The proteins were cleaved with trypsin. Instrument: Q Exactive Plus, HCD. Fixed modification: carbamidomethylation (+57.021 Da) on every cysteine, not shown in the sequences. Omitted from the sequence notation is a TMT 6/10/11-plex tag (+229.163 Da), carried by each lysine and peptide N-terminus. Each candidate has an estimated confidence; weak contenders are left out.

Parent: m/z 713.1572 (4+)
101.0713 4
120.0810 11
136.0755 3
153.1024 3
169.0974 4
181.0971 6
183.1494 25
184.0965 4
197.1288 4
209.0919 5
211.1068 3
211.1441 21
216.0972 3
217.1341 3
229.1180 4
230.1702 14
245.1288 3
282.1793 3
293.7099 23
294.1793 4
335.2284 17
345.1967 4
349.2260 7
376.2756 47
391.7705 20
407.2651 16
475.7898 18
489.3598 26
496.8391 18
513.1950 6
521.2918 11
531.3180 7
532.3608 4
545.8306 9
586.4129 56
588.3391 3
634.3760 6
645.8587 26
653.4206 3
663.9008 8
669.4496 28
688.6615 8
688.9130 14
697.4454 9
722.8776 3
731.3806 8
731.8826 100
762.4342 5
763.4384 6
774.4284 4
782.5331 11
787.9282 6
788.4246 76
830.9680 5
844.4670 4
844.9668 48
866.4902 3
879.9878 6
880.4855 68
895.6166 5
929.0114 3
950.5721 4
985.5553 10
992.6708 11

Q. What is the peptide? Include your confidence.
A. DFTKPQDGDIIAPLIT(ph)PLK
P(correct): 99%

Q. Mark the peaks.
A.
m/z 376.2756: y1
m/z 489.3598: y2
m/z 586.4129: y3
m/z 293.7099: y3++
m/z 545.8306: y7++
m/z 345.1967: b1
m/z 950.5721: b4
m/z 475.7898: b4++
m/z 588.3391: b6++
m/z 645.8587: b7++
m/z 731.8826: b9++
m/z 788.4246: b10++
m/z 844.9668: b11++
m/z 880.4855: b12++
m/z 929.0114: b13++
m/z 985.5553: b14++
m/z 669.4496: y4-H3PO4
m/z 335.2284: y4-H3PO4++
m/z 782.5331: y5-H3PO4
m/z 391.7705: y5-H3PO4++
m/z 895.6166: y6-H3PO4
m/z 992.6708: y7-H3PO4
m/z 496.8391: y7-H3PO4++
m/z 532.3608: y8-H3PO4++
m/z 722.8776: b9-H2O++
m/z 688.6615: prec-H3PO4++++
m/z 169.0974: int AP
m/z 183.1494: int PL-CO
m/z 211.1441: int PL
m/z 229.1180: int DI
m/z 282.1793: int IAP
m/z 513.1950: int PQDGD
m/z 101.0713: imm(Q)
m/z 120.0810: imm(F)
m/z 230.1702: intact tag
m/z 688.9130: prec-H3PO4++++ isotope

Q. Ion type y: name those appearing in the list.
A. y1, y2, y3 and y7.

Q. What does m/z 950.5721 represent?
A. m/z 950.5721 is due to b4, that is, the first 4 residues (DFTK), charge 1+.

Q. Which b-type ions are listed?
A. b1, b4, b6, b7, b9, b10, b11, b12, b13 and b14.